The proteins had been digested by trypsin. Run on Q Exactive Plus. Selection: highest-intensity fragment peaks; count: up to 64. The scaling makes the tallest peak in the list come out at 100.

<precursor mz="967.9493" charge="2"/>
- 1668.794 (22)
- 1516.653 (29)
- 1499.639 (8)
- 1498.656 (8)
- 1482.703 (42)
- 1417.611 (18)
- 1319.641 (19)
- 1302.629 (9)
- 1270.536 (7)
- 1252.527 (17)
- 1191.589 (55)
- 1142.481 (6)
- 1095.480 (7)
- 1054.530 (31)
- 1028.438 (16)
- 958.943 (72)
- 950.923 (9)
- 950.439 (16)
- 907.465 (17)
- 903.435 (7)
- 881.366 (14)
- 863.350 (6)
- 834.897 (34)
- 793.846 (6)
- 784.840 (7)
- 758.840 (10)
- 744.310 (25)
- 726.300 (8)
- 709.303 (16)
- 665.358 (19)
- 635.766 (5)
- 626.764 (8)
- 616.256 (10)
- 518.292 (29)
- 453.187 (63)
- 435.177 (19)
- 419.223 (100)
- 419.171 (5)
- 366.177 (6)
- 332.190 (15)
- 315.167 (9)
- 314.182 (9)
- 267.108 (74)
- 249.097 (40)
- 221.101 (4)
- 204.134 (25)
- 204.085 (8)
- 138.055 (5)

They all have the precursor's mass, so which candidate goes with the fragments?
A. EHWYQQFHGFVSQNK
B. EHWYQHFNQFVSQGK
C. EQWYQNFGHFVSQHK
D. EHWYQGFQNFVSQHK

Answer: B (EHWYQHFNQFVSQGK).

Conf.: confident
Assignments:
ion	m/z
y4	419.223
b2	267.108
precursor-18^2+	958.943
b3	453.187
y10	1191.589
y12	1482.703
b2-18	249.097
y13^2+	834.897
y9	1054.530
y5	518.292
b11	1516.653
y2	204.134
b5	744.310
y13	1668.794
b3-18	435.177
y6	665.358
y11	1319.641
b10	1417.611
b9-18	1252.527
y8	907.465
b7	1028.438
b10^2+	709.303
y3	332.190
b6	881.366
b4	616.256
b11^2+	758.840
y3-17	315.167
y11-17	1302.629
y3-18	314.182
b11-17	1499.639
b9-18^2+	626.764
b5-18	726.300
b11-18	1498.656
y14^2+	903.435
b9	1270.536
b6-18	863.350
b8	1142.481
b12-17^2+	793.846
b9^2+	635.766